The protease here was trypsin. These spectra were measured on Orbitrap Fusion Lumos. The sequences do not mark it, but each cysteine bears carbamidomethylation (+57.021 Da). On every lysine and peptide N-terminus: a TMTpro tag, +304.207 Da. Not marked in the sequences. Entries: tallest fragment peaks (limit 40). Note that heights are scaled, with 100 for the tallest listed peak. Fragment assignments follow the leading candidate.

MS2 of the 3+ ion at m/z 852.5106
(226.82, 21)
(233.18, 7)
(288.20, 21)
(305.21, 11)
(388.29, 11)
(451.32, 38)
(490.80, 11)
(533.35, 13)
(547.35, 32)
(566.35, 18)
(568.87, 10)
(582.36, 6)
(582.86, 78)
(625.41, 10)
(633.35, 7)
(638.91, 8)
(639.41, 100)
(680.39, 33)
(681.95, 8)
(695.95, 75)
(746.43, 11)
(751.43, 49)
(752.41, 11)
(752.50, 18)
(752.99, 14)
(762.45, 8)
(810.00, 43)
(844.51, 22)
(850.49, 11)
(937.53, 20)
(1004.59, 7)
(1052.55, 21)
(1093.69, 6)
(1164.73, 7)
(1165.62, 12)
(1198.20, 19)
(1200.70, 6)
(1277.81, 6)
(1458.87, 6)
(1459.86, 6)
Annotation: b6^2 at 639.41 | b5^2 at 582.86 | b7^2 at 695.95 | y4 at 751.43 | b9^2 at 810.00 | y1 at 451.32 | y3 at 680.39 | b4^2 at 547.35 | b10-H2O^2 at 844.51 | y7 at 1052.55 | y6 at 937.53 | y2 at 566.35 | intact tag at 305.21 | b3^2 at 490.80 | y5 at 850.49 | b5 at 1164.73 | b6 at 1277.81 | b4 at 1093.69
Proposed peptide: EKNLALLLDSVANDK
Certainty: 99%
Other possibilities: none
Modifications: only the fixed ones | Calculated monoisotopic mass: 2554.5152 Da | Precursor mass error: -2.0 ppm | Share of listed intensity explained: 71% | Bonds covered: 12 of 14 | Measured neutral mass: 2554.510 Da | Residues whose order the peaks leave open: E1-N3